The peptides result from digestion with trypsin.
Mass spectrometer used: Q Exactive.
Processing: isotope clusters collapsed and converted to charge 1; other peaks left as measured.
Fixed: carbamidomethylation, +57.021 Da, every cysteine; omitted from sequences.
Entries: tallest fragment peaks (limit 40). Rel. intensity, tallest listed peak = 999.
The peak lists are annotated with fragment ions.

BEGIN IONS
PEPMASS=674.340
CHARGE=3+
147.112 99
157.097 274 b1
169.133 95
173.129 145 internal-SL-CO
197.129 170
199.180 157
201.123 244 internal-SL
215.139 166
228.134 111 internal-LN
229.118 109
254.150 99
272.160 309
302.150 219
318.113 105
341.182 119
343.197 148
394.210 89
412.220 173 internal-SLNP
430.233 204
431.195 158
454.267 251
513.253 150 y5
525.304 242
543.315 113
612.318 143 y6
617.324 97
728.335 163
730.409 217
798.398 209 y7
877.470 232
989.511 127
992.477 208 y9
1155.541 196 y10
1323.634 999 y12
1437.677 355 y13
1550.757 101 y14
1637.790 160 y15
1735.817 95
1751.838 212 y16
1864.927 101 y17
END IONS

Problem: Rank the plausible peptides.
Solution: [Carbamyl]-LLNSLNPAYGHWVGSHGR, probability 85%

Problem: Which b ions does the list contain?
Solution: b1.